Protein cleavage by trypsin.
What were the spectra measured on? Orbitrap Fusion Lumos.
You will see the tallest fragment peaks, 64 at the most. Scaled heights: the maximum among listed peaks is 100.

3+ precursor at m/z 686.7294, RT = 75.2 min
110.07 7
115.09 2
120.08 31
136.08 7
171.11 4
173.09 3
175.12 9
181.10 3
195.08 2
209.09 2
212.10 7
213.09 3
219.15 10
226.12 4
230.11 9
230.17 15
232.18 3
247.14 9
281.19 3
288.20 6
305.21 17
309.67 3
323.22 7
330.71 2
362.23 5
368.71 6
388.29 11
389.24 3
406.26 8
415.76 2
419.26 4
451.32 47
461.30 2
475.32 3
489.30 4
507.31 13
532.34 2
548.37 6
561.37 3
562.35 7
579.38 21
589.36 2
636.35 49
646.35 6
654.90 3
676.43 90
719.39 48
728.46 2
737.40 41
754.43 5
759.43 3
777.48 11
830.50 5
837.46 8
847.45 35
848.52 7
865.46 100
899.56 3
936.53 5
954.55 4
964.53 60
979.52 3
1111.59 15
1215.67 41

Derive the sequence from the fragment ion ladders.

The precursor at m/z 686.7294, charge 3+, has a neutral mass of 2057.166 Da.

y series, C-terminal residue first, counted from water plus a proton (19.018):
y1 451.32: +432.30 = K(+304.21)
y2 579.38: +128.06 = Q
y3 676.43: +97.05 = P
y4 777.48: +101.05 = T
y5 848.52: +71.04 = A
Between the last y ion and the whole peptide (MH+): 1209.65 = a gap of unknown composition

The b series goes from the N-terminus, and its starting value is a proton (1.007):
b1 406.26: +405.25 = T with the terminal +304.21
b2 507.31: +101.05 = T
b3 636.35: +129.04 = E
b4 737.40: +101.05 = T
b5 865.46: +128.06 = Q
b6 964.53: +99.07 = V
b7 1111.59: +147.06 = F

From b 1111.59, y 848.52 and the neutral mass: 99.07 = V

(+304.21)-TTETQVFVATPQK(+304.21), calculated mass 2057.165 Da, is the peptide that was matched.

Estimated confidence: confident
Annotated peaks: [(120.08, "imm(F)"), (171.11, "VA internal"), (173.09, "AT internal"), (212.10, "TQ-H2O internal"), (219.15, "VF-CO internal"), (226.12, "PQ internal"), (230.11, "TQ internal"), (247.14, "VF internal"), (305.21, "whole tag"), (389.24, "y4++"), (406.26, "b1"), (415.76, "y5-H2O++"), (451.32, "y1"), (489.30, "b2-H2O"), (507.31, "b2"), (561.37, "y2-H2O"), (562.35, "y2-NH3"), (579.38, "y2"), (636.35, "b3"), (676.43, "y3"), (719.39, "b4-H2O"), (737.40, "b4"), (777.48, "y4"), (830.50, "y5-H2O"), (837.46, "a5"), (847.45, "b5-H2O"), (848.52, "y5"), (865.46, "b5"), (936.53, "a6"), (964.53, "b6"), (1111.59, "b7")]